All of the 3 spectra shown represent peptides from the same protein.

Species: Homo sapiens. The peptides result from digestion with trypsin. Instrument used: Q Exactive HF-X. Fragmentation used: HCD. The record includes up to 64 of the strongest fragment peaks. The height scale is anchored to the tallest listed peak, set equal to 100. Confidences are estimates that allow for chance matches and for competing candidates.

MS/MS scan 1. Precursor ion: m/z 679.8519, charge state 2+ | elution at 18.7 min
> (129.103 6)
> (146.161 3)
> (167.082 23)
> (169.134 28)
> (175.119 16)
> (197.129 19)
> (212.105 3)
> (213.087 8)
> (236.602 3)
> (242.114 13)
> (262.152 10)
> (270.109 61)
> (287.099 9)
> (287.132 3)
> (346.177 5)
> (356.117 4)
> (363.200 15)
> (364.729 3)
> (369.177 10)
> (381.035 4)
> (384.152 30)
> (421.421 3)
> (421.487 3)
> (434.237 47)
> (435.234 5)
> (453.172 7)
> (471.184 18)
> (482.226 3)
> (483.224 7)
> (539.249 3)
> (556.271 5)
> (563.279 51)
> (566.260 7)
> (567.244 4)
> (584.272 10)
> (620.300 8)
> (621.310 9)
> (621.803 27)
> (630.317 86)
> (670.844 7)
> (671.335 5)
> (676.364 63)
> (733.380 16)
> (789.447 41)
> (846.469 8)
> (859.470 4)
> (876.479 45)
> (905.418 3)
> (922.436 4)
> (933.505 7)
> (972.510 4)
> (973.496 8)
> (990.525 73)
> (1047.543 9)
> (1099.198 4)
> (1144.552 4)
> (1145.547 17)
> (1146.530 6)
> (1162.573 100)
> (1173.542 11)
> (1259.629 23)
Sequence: VPD[Carbamidomethyl]NSLLEATSR
Probability correct: 90%
Lower-ranked matches: none close
Peaks accounted for:
175.119  y1+
262.152  y2+
363.200  y3+
434.237  y4+
563.279  y5+
676.364  y6+
789.447  y7+
876.479  y8+
990.525  y9+
1162.573  y10+
1259.629  y11+
630.317  y11++
197.129  b2+
369.177  b3+
483.224  b4+
346.177  y3-NH3+
972.510  y9-H2O+
973.496  y9-NH3+
1144.552  y10-H2O+
1145.547  y10-NH3+
621.310  y11-H2O++
621.803  y11-NH3++
169.134  a2+
670.844  p-H2O++
671.335  p-NH3++
242.114  internal PD[Carbamidomethyl]-CO
270.109  internal PD[Carbamidomethyl]
287.099  internal D[Carbamidomethyl]N
384.152  internal PD[Carbamidomethyl]N
471.184  internal PD[Carbamidomethyl]NS
584.272  internal PD[Carbamidomethyl]NSL

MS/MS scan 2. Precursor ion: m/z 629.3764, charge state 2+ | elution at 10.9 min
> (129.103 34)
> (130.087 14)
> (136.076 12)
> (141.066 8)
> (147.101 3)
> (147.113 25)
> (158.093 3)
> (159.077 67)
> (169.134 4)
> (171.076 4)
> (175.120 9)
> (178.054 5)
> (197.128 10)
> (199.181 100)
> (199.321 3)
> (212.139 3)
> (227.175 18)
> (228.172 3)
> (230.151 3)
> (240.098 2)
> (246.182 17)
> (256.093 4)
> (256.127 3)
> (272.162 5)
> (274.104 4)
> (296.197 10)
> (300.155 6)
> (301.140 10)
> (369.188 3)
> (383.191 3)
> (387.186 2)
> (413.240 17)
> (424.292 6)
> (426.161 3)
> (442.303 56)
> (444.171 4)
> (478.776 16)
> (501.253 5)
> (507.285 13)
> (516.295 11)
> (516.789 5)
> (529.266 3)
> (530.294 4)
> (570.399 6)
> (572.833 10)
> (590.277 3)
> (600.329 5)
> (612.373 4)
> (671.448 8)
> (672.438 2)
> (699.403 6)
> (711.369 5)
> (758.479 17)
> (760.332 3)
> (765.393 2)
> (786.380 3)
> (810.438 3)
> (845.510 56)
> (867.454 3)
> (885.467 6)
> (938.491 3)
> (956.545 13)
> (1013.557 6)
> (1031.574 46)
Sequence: LIE[Carbamidomethyl]SSTKPVVK
Probability correct: 90%
Lower-ranked matches: none close
Peaks accounted for:
147.113  y1+
246.182  y2+
442.303  y4+
570.399  y5+
671.448  y6+
758.479  y7+
845.510  y8+
1031.574  y9+
516.295  y9++
572.833  y10++
227.175  b2+
413.240  b3+
129.103  y1-H2O+
130.087  y1-NH3+
228.172  y2-H2O+
424.292  y4-H2O+
1013.557  y9-H2O+
507.285  y9-H2O++
199.181  a2+
169.134  internal PV-CO
197.128  internal PV
212.139  internal TK-H2O
230.151  internal TK
256.093  internal E[Carbamidomethyl]S-H2O
272.162  internal IE[Carbamidomethyl]-CO
274.104  internal E[Carbamidomethyl]S
296.197  internal PVV
300.155  internal IE[Carbamidomethyl]
387.186  internal IE[Carbamidomethyl]S

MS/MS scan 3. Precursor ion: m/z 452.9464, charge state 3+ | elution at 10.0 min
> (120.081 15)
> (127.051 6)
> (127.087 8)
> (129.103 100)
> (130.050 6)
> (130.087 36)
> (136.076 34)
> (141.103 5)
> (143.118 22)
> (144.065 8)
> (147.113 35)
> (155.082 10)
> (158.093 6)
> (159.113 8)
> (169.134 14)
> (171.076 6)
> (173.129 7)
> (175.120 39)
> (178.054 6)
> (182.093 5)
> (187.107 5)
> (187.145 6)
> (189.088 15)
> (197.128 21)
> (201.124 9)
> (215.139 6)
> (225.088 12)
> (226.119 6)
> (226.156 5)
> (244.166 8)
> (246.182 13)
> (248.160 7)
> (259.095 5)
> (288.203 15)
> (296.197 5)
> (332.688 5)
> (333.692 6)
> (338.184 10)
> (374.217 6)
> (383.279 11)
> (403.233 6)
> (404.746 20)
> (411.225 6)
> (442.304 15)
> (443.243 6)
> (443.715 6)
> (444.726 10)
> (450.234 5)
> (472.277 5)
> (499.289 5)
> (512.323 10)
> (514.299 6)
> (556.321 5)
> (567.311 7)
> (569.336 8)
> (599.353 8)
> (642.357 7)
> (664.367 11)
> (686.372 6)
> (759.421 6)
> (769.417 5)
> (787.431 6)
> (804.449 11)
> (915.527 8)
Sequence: RLIESSTKPVVK
Probability correct: 99%
Lower-ranked matches: none close
Peaks accounted for:
147.113  y1+
246.182  y2+
173.129  y3++
442.304  y4+
383.279  b3+
512.323  b4+
599.353  b5+
787.431  b7+
915.527  b8+
129.103  y1-H2O+
130.087  y1-NH3+
127.087  b2-NH3++
769.417  b7-H2O+
296.197  internal PVV

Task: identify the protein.
BTB/POZ domain-containing adapter for CUL3-mediated RhoA degradation protein 2 (TNFAIP1, Q13829).

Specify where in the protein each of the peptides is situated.
RLIESSTKPVVK (148-159), LIESSTKPVVK (149-159), VPDNSLLEATSR (261-272).

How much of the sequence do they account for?
24 of the 316 residues, or 8%.